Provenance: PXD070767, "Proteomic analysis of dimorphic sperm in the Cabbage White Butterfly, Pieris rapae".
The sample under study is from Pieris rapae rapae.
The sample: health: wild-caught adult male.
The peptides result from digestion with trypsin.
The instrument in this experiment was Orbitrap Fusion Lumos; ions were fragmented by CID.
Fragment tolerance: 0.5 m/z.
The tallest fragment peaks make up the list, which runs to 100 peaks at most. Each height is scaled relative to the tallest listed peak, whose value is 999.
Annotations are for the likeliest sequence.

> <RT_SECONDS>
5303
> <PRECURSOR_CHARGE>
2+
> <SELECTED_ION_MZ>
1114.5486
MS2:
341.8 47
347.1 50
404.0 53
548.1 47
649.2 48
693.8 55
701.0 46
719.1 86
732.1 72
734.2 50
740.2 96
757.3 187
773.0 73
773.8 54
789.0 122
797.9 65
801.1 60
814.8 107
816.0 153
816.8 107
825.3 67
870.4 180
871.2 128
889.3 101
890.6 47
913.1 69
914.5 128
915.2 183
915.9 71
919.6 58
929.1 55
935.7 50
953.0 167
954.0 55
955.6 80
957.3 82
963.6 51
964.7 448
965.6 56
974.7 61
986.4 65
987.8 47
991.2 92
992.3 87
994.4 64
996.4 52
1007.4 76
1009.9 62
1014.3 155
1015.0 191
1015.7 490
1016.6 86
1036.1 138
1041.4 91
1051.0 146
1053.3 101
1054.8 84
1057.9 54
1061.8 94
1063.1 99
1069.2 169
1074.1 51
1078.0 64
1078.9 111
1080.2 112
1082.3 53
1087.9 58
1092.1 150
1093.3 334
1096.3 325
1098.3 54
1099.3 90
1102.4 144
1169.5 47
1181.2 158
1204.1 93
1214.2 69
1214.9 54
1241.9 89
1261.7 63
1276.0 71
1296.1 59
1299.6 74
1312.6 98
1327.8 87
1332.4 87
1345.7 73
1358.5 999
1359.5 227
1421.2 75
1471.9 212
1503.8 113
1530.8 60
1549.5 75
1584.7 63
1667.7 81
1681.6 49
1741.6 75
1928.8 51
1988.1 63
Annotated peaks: y9 (889.3) | y13 (1358.5) | y15 (1584.7) | b7 (757.3) | b8 (870.4) | b10 (1096.3) | b16 (1667.7) | b8 13C (871.2) | y13 13C (1359.5)
Call: C[+57.0215]GLAELLLPENEPGSSIM[+15.9949]PGK, good, 85%
Molecular formula: C95H158N24O33S2
Monoisotopic mass: 2227.0865 Da
Precursor error: -1.7 ppm
Cleavages seen: 6 of 20
Neutral mass: 2227.083 Da